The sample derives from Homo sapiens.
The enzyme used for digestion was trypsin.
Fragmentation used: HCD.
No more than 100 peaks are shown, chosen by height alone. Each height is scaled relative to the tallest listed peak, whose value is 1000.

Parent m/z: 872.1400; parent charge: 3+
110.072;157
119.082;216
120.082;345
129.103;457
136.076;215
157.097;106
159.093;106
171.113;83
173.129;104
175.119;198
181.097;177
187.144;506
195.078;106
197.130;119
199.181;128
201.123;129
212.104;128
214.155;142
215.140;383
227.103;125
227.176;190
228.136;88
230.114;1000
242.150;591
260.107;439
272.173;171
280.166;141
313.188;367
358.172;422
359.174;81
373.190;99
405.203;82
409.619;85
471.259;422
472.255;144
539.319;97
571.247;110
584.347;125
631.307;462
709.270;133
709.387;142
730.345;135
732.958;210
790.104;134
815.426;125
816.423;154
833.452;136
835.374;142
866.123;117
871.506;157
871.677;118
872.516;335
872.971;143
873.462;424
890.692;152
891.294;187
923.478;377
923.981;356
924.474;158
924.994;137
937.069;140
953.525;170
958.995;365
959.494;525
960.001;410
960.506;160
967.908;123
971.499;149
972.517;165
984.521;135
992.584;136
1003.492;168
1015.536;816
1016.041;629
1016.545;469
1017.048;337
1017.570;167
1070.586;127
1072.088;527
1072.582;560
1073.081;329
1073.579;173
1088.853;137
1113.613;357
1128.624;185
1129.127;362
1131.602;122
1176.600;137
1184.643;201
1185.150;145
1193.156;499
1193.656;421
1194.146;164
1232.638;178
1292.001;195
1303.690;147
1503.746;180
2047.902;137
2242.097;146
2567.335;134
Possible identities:
1. TQQLLLATLQEAATTQENVAWRK via the M+1 peak 90%
PTMs: none
Monoisotopic mass: 2612.3922 Da
Matched intensity: 44%
Bonds covered: 11 of 22
Species: Homo sapiens
Neutral mass: 2613.398 Da (M+1 peak)
Residues whose order the peaks leave open: T1-Q2, T8-L9, E11-A12, T15-K23
Interpreted peaks:
- y1-H2O, 129.103
- W immonium, 159.093
- b2-H2O, 212.104
- b2, 230.114
- b3, 358.172
- b3 iso1, 359.174
- b4, 471.259
- b5, 584.347
- y14^2, 816.423
- parent-NH3^3, 866.123
- y16^2, 923.478
- y16^2 iso1, 923.981
- y16^2 iso2, 924.474
- y17^2, 958.995
- y17^2 iso1, 959.494
- y17^2 iso2, 960.001
- y17^2 iso3, 960.506
- y18^2, 1015.536
- y18^2 iso1, 1016.041
- y18^2 iso2, 1016.545
- y18^2 iso3, 1017.048
- y19^2, 1072.088
- y19^2 iso1, 1072.582
- y19^2 iso2, 1073.081
- y19^2 iso3, 1073.579
- y20^2, 1128.624
- y20^2 iso1, 1129.127
- y9, 1131.602
- y10, 1232.638
- y11, 1303.690
- y13, 1503.746